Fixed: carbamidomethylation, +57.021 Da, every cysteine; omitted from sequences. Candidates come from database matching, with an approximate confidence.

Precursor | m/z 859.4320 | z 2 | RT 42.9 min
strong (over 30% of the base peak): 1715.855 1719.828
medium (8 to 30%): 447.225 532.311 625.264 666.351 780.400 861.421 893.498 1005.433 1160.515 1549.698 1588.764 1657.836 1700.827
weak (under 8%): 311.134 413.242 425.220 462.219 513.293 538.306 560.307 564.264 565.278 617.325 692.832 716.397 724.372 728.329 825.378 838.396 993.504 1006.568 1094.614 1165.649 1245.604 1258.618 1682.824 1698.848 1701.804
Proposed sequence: YFENASLLNQISYR (confidence 90%)
Modified residues: none
Elemental formula: C78H116N20O24
Calculated mass: 1716.8471 Da
Precursor mass error: +1.3 ppm
Intensity explained: 15%
Order not fixed by the main ion series: Y1-F2, E3-A5, S12-R14
Interpreted peaks:
311.134 → b2
425.220 → y3
538.306 → y4
625.264 → b5
666.351 → y5
780.400 → y6
825.378 → b7
893.498 → y7
1006.568 → y8
Probable co-eluting peptide: IGFELGVNYYTSNDK, charge 2, m/z 860.42; its peaks: b4 447.225, b5 560.307, y5 564.264, b6 617.325, b7 716.397, b9 993.504, y10 1160.515

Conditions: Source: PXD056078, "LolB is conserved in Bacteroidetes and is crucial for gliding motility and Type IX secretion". This sample is of Flavobacterium johnsoniae origin. Enzyme: trypsin. Spectrometer: timsTOF Pro.